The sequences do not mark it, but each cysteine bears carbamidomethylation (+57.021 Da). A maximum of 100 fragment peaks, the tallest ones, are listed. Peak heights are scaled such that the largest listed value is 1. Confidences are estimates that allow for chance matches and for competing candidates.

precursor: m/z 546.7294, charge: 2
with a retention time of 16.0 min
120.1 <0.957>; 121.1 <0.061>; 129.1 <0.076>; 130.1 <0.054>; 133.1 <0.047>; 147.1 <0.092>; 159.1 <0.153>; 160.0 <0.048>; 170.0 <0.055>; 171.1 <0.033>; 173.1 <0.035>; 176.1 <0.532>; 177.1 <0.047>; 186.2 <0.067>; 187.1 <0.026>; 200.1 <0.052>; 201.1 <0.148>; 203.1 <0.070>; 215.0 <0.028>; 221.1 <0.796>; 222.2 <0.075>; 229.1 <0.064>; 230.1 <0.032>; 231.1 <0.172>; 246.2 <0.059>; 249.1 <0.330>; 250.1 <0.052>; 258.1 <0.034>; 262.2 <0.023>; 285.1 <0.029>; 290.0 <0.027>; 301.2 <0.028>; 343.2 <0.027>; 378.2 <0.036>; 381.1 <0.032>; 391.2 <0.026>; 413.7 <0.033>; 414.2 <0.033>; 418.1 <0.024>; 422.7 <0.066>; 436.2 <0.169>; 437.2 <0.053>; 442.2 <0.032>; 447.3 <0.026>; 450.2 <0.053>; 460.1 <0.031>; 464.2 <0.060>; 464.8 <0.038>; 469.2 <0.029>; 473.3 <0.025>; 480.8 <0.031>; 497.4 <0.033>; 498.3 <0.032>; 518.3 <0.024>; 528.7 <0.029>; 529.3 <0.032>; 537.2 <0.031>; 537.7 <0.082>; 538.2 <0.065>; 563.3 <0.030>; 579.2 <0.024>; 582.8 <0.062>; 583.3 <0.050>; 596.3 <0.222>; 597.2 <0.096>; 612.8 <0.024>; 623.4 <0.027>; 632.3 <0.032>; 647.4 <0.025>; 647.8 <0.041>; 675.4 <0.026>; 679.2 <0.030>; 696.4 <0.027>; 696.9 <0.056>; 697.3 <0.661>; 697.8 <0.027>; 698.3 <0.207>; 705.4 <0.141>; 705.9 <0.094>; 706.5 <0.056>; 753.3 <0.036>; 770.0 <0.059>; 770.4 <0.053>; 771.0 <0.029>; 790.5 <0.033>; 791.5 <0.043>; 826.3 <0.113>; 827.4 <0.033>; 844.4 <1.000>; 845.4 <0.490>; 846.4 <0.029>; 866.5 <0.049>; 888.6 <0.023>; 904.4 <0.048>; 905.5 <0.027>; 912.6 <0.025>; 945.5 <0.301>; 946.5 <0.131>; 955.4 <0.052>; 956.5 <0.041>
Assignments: 147.1: y1 +K, 436.2: y3 +CE, 596.3: y4 +C, 697.3: y5 +T, 844.4: y6 +F, 945.5: y7 +T, 249.1: b2 +FT, 497.4: b4 +FT, 258.1: y2-H2O, 579.2: y4-NH3, 826.3: y6-H2O, 231.1: b2-H2O, 378.2: b3-H2O, 221.1: a2, 537.7: precursor-H2O²⁺, 437.2: y3 M+1, 597.2: y4 M+1, 845.4: y6 M+1, 946.5: y7 M+1
Matches:
- FTFTCCEK	0.99
Chemical formula: C47H69N11O15S2
Calculated mass: 1091.4416 Da
Error: +2.4 ppm
Intensity explained: 48%
Species: Nitrosopumilus maritimus

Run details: The biological material was derived from Nitrosopumilus maritimus SCM1. Experimental condition: strain: SCM1; material: whole cells; medium: trace metal clean medium with 1 mM ammonia. enzyme=trypsin. Instrument for these spectra: Orbitrap Fusion. MS2 resolution: low (0.5 m/z tolerance).